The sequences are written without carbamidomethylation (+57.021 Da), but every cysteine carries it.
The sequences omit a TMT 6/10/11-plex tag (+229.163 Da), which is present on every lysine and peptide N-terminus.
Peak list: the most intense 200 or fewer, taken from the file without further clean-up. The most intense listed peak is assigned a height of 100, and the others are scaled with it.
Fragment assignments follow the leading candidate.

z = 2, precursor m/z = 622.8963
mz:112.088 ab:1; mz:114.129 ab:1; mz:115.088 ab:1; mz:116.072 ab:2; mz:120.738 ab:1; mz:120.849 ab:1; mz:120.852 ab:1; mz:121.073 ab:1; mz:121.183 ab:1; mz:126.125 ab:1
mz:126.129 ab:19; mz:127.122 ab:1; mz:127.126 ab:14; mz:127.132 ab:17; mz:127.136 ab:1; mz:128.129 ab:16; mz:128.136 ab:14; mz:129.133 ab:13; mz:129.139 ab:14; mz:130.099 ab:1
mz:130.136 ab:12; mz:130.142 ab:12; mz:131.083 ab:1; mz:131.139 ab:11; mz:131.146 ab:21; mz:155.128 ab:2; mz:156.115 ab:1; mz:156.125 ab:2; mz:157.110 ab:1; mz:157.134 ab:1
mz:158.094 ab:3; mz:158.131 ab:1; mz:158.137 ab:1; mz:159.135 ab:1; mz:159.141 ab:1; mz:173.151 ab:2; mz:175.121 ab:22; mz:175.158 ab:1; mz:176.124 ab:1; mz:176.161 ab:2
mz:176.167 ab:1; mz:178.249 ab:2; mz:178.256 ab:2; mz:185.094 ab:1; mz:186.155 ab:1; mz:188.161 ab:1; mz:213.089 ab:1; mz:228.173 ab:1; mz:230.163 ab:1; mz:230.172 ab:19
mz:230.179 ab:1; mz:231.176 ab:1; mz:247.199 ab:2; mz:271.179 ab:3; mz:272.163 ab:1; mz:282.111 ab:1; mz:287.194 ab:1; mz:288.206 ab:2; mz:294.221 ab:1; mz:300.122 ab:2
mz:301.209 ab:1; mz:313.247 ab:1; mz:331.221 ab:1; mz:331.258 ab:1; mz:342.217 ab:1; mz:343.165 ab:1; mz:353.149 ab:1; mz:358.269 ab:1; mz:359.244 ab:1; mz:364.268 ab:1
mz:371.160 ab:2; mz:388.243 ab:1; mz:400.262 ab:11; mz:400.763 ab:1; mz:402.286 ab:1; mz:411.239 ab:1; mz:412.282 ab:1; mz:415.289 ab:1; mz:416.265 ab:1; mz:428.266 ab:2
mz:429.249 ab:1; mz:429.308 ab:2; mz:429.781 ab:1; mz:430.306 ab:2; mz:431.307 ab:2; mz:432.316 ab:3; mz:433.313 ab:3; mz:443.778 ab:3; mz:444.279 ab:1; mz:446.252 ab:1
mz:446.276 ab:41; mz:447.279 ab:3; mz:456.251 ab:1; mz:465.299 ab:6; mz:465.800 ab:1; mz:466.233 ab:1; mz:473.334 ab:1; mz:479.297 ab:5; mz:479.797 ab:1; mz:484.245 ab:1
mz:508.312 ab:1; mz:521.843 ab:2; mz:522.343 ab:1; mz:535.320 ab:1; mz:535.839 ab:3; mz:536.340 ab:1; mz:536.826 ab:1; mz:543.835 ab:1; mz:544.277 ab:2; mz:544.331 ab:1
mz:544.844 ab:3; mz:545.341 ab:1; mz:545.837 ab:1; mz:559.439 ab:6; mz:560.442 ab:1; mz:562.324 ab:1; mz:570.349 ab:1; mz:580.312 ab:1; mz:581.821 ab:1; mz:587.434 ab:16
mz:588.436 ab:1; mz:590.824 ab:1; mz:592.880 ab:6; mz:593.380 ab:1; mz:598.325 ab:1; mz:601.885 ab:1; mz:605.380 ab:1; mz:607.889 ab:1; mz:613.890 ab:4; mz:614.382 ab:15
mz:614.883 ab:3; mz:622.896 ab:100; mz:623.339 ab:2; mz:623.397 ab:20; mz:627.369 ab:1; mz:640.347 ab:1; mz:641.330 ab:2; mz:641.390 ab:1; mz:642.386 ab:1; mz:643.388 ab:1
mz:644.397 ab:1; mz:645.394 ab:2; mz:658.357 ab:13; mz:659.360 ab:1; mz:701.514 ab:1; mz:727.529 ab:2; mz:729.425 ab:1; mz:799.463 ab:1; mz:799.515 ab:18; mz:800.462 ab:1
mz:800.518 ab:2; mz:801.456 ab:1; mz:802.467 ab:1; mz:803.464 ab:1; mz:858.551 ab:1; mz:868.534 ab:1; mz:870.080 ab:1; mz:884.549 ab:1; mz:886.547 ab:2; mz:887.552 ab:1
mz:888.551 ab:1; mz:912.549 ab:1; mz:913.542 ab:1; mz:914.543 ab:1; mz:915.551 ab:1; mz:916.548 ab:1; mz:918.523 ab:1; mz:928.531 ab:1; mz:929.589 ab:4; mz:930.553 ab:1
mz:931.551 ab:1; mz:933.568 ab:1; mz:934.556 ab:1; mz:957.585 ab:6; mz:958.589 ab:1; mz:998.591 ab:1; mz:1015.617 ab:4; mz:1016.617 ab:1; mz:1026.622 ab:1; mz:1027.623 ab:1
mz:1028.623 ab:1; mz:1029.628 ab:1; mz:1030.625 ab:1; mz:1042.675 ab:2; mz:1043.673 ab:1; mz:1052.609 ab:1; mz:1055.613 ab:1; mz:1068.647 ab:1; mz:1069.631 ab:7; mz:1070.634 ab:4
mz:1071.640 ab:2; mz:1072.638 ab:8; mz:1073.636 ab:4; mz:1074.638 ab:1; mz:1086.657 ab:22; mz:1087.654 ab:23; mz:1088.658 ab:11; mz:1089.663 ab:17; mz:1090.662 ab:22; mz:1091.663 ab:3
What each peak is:
y1 +R 175.121
y2 +L 288.206
y3 +A 359.244
y4 +S 446.276
y6 +PN(deam) 658.357
b1 +K 587.434
b3 +PN(deam) 799.515
b4 +S 886.547
b4(2+) 443.778
b5 +A 957.585
b5(2+) 479.297
b6(2+) +L 535.839
y1-18 157.110
y1-17 158.094
y2-17 271.179
y3-17 342.217
y4-18 428.266
y4-17 429.249
y5-17 544.277
y6-18 640.347
y6-17 641.330
b4-18 868.534
a1 559.439
a4 858.551
a5 929.589
precursor-18(2+) 613.890
precursor-17(2+) 614.382
precursor(2+) 622.896
internal PN(deam)-28 185.094
internal PN(deam) 213.089
internal SAL 272.163
internal PN(deam)S-18 282.111
internal PN(deam)S 300.122
internal PN(deam)SA 371.160
internal PN(deam)SAL 484.245
immonium R-17 112.088
tag ion 230.172
reporter ion 126.125
reporter ion 126.129
reporter ion 127.122
reporter ion 127.126
reporter ion 127.132
reporter ion 127.136
reporter ion 128.129
reporter ion 128.136
reporter ion 129.133
reporter ion 129.139
reporter ion 130.136
reporter ion 130.142
reporter ion 131.139
reporter ion 131.146
y1 isotope 176.124
tag ion isotope 231.176
b4(2+) isotope 444.279
y4 isotope 447.279
b5(2+) isotope 479.797
b6(2+) isotope 536.340
a1 isotope 560.442
b1 isotope 588.436
precursor-17(2+) isotope 614.883
precursor(2+) isotope 623.397
y6 isotope 659.360
b3 isotope 800.518
b4 isotope 887.552
b4 2nd isotope 888.551
b5 isotope 958.589
Suggested sequence: KPN(deam)SALR (98%)
PTMs: deamidation on N3 | Precursor mass error: +10.1 ppm | Intensity explained: 66% | Cleavages seen: 5 of 6 | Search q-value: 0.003 | Protein's organism: Desulfitobacterium hafniense | Residues the ladder does not order: P2-N3

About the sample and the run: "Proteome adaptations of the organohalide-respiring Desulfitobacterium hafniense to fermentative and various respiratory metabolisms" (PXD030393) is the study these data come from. Species of origin: Desulfitobacterium hafniense DCB-2. Digestion enzyme: trypsin. Instrument: Orbitrap Fusion Lumos, HCD.